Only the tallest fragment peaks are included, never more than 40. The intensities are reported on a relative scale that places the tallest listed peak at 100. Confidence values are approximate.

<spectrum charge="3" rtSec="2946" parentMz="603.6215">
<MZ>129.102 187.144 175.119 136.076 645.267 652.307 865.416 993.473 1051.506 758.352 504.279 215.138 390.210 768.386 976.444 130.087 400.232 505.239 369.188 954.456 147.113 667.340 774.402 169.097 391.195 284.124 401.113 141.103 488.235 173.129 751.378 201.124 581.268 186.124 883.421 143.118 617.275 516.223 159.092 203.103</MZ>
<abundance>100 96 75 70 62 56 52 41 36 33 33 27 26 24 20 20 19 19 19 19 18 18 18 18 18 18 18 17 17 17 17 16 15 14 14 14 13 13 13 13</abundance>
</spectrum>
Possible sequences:
1. RPDM(+15.99)ELPADTYLTDR	confident
Elemental formula: C76H121N21O28S
Calculated mass: 1807.8411 Da
Precursor mass error: +0.9 ppm
Cleavages seen: 11 of 14
Species: Dreissena polymorpha
Measured neutral mass: 1807.843 Da
Fragment matches: 136.08 (imm. Y), 141.10 (PA-CO internal), 169.10 (PA internal), 175.12 (y1), 284.12 (PAD internal), 369.19 (b3), 391.20 (y3), 504.28 (y4), 516.22 (b4), 581.27 (b5-CH4SO), 617.28 (a5), 645.27 (b5), 667.34 (y5), 758.35 (b6), 768.39 (y6), 865.42 (y7-H2O), 883.42 (y7), 954.46 (y8), 1051.51 (y9)
Another precursor seems to contribute: TLQNVFDNTR, charge 2, m/z 604.31; its peaks: 215.14 (b2), 390.21 (y3), 505.24 (y4), 652.31 (y5), 751.38 (y6), 993.47 (y8)

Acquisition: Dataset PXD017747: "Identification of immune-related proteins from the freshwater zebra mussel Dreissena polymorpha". organism=Dreissena polymorpha. Digest: trypsin. Data were collected on Q Exactive HF.